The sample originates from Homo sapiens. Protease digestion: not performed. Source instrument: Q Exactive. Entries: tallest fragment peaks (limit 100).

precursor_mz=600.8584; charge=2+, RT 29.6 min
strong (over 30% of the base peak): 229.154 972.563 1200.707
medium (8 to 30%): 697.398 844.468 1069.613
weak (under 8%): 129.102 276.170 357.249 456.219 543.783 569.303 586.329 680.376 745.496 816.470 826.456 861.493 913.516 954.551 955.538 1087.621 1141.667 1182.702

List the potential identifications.
RPSDIKFKPL
Posterior probability: 99%
Close rivals: none

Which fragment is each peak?
229.154 y2
276.170 KF internal
357.249 y3
456.219 b4
569.303 b5
680.376 b6-NH3
697.398 b6
745.496 y6
816.470 a7
826.456 b7-H2O
844.468 b7
954.551 b8-H2O
955.538 b8-NH3
972.563 b8
1069.613 b9
1200.707 p

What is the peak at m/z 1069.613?
The signal at m/z 1069.613 corresponds to b9, namely the first 9 residues (RPSDIKFKP), charge 1+.

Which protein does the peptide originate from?
Phenylalanine--tRNA ligase beta subunit (FARSB, Q9NSD9), residues 177 to 186.

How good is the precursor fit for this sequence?
The computed m/z is 600.8586; the error is therefore -0.3 ppm.

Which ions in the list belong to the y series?
y2, y3 and y6.